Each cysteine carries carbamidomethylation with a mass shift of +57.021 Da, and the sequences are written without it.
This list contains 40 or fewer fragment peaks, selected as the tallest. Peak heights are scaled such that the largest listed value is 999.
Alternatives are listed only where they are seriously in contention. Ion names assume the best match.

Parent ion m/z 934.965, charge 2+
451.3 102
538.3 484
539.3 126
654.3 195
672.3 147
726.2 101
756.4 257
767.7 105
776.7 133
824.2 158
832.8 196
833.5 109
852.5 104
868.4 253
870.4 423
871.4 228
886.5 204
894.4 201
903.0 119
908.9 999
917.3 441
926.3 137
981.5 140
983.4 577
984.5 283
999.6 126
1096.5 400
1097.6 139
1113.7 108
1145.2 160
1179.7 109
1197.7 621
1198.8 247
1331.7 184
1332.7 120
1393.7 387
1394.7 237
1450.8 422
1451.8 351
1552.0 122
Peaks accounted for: 1197.7 is y9, 983.4 is y7, 538.3 is y4, 870.4 is y6, 1450.8 is y12, 1096.5 is y8, 1393.7 is y11, 1451.8 is y12 M+1, 984.5 is y7 M+1, 756.4 is y5, 868.4 is b9-H2O, 1198.8 is y9 M+1, 1394.7 is y11 M+1, 871.4 is y6 M+1, 886.5 is b9, 654.3 is b7-H2O, 1331.7 is b12, 824.2 is y14-H2O²⁺, 672.3 is b7, 981.5 is b10-H2O, 1097.6 is y8 M+1, 926.3 is parent-H2O²⁺, 776.7 is y13²⁺, 999.6 is b10, 539.3 is y4 M+1, 1552.0 is y13, 1332.7 is b12 M+1, 1113.7 is b11, 451.3 is y3, 726.2 is y12²⁺
Putative peptide: GM[Oxidation]LTGPVTILNW[Dioxidation]SFER, probable, 90%
Modifications: oxidation on M2 and dioxidation on W12
Molecular formula: C83H129N21O26S
Cleavages seen: 10 of 15
Precursor neutral mass: 1867.915 Da

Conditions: The sample under study is from Staphylococcus aureus subsp. aureus str. Newman. Conditions of this sample: strain: Newman; material: cells; medium: chemically defined medium without methionine; treatment: methionine addition after methionine deprivation; dose: 10 mM methionine; time: 60 min after methionine addition; method: Orbitrap Elite, label-free. Digested with trypsin. Which fragmentation method? CID. Expect fragment mass errors of up to 0.5 m/z.